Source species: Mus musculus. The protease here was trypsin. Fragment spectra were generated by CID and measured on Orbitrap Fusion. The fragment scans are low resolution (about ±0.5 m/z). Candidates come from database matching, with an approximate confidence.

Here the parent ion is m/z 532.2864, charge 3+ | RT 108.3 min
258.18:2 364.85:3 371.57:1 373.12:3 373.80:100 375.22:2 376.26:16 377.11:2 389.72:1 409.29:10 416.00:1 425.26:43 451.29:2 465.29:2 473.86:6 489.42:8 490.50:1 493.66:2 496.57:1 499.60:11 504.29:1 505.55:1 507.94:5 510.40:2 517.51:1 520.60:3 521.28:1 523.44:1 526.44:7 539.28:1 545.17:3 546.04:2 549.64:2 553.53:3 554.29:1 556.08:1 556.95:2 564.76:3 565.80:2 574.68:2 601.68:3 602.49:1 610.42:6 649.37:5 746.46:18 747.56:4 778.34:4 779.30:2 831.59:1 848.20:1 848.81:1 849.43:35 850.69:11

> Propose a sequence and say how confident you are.
#1 [+229.1629]-S[+79.9663]LPGNAPC[+57.0215]LK[+229.1629] [very strong]

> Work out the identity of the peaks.
373.80 (y4^2+), 425.26 (b6^2+), 849.43 (b6), 746.46 (y4), 376.26 (y1), 499.60 (prec-98^3+), 409.29 (y5^2+), 489.42 (y2), 610.42 (b9^2+), 473.86 (b7^2+), 649.37 (y3), 747.56 (y4 13C), 778.34 (b5), 779.30 (b5 13C), 377.11 (y1 13C), 490.50 (y2 13C)

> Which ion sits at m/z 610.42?
The annotation at m/z 610.42 is b9^2+, which stands for the first 9 residues (SLPGNAPCL), charge 2+.

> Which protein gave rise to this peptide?
AMP deaminase 2 (Ampd2, Q9DBT5), residues 45 to 54.

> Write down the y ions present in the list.
y1, y2, y3, y4 and y5.

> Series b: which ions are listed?
b5, b6, b7 and b9.